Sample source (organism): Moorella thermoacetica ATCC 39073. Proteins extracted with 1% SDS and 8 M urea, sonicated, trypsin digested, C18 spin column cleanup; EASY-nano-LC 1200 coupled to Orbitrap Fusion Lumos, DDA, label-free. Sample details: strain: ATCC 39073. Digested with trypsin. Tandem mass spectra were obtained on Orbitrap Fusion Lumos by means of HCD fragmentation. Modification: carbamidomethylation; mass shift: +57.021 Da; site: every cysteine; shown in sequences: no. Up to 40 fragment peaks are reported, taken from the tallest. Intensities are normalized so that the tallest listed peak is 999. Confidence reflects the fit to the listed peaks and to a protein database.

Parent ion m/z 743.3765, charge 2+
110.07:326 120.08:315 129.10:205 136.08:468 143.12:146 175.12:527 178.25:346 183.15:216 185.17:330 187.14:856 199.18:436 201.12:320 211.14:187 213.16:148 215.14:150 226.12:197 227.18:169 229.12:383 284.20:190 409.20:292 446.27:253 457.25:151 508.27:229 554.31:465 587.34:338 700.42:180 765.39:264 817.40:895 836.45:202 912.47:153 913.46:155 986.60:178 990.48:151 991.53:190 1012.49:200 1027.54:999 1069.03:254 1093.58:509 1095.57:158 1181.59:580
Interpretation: VEETPLPPDWFR, 65%
Ions assigned:
110.07 326 none
120.08 315 imm. F
129.10 205 none
136.08 468 none
143.12 146 none
175.12 527 y1
178.25 346 none
183.15 216 none
185.17 330 none
187.14 856 none
199.18 436 none
201.12 320 a2
211.14 187 none
213.16 148 none
215.14 150 none
226.12 197 none
227.18 169 none
229.12 383 b2
284.20 190 none
409.20 292 y6^2
446.27 253 none
457.25 151 none
508.27 229 y3
554.31 465 none
587.34 338 none
700.42 180 none
765.39 264 none
817.40 895 y6
836.45 202 none
912.47 153 y7-18
913.46 155 y7-17
986.60 178 none
990.48 151 none
991.53 190 none
1012.49 200 none
1027.54 999 y8
1069.03 254 none
1093.58 509 none
1095.57 158 none
1181.59 580 none